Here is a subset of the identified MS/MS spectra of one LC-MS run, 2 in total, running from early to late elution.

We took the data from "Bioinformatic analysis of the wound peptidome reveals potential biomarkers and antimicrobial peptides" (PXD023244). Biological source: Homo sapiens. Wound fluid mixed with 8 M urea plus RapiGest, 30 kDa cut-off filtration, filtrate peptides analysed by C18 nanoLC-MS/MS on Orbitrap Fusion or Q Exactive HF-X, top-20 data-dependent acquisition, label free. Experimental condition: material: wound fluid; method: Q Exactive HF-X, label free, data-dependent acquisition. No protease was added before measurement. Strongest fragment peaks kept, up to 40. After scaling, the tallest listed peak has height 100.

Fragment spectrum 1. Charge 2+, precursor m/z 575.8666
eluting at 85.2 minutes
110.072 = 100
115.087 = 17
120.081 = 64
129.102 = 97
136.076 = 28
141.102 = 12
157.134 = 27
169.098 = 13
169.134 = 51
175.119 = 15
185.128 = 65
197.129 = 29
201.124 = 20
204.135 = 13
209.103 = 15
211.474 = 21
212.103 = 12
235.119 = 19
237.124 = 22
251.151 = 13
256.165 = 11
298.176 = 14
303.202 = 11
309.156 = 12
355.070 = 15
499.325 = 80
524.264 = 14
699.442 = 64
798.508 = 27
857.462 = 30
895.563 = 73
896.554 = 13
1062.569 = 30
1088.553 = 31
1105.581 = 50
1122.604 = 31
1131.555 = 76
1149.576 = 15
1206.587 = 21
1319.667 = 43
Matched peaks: 204.14 (y(2)) | 303.20 (y(3)) | 499.33 (y(5)) | 699.44 (y(7)) | 798.51 (y(8)) | 895.56 (y(9)) | 185.13 (b(2)) | 256.17 (b(3)) | 129.10 (y(1)-H2O) | 157.13 (a(2)) | 298.18 (int(PVT))
Likeliest peptide: IAAPVTVPVVGK
Estimated confidence: confident, 99%
Lower-ranked matches: nothing close
Cleavages seen: 7 of 11 | Species: Homo sapiens

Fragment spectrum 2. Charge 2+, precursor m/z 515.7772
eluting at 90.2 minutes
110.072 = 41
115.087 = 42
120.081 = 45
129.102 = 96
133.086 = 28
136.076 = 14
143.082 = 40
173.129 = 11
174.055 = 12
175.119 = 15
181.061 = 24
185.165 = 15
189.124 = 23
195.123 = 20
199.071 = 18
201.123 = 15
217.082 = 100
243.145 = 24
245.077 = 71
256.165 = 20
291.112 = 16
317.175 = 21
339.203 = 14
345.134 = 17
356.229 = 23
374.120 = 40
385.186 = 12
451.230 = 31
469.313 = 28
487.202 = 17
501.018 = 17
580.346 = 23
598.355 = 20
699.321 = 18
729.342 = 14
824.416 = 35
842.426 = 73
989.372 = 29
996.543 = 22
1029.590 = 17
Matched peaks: 189.12 (y(2)) | 245.08 (b(2)) | 374.12 (b(3)) | 487.20 (b(4)) | 729.34 (b(6)) | 842.43 (b(7)) | 824.42 (b(7)-H2O) | 217.08 (a(2)) | 356.23 (int(LNK)) | 469.31 (int(LNKL))
Likeliest peptide: DEELNKLLG
Estimated confidence: probable, 90%
Lower-ranked matches: nothing close
Cleavages seen: 5 of 8